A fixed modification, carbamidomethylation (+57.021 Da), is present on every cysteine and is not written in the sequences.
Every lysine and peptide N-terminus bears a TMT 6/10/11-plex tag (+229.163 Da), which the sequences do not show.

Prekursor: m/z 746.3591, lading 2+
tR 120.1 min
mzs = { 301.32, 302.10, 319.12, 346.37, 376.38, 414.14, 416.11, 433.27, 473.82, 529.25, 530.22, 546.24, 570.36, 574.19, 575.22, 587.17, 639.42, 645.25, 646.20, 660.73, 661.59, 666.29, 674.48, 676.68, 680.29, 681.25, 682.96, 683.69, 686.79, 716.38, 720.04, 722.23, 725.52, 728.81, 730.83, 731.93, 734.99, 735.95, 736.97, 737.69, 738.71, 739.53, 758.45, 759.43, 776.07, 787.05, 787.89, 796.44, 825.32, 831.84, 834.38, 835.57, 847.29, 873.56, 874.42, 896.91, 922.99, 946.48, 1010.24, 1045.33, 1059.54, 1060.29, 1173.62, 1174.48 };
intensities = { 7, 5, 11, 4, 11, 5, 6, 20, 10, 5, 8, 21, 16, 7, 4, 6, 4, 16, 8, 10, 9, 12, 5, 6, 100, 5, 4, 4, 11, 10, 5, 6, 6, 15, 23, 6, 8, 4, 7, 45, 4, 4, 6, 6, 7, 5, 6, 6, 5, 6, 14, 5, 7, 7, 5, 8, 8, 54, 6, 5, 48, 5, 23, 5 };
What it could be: {"MQDGDAVINWN": "99%"}
Modified residues: only the fixed ones | Chemical formula: C61[13C]4H99N16[15N]O21S | Calculated monoisotopic mass: 1490.7027 Da | Precursor mass error: +0.7 ppm | Share of listed intensity explained: 39% | Bonds covered: 5 of 10 | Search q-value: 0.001 | Protein match: phosphoglycerate mutase (2,3-diphosphoglycerate-independent) (iPGM, A0SNX3) | Protein's organism: Paratrimastix pyriformis | Order not fixed by the main ion series: M1-D5, W10-N11
Annotation: y2 (319.12) | y3 (433.27) | y4 (546.24) | y5 (645.25) | y6 (716.38) | b6 (847.29) | b7 (946.48) | b8 (1059.54) | b9 (1173.62) | y3-NH3 (416.11) | y4-NH3 (529.25) | b5-NH3 (759.43) | p-H2O++ (737.69) | y5 13C (646.20) | b9 13C (1174.48)

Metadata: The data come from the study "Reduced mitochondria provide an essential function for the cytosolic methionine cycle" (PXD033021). Source organism: Paratrimastix pyriformis. Experimental condition: material: cells; tmt channels: differential centrifugation subcellular fractions (LOPIT). The digestion used trypsin. Instrument used: Orbitrap Fusion. Fragmentation used: CID. Expect fragment mass errors of up to 0.5 m/z.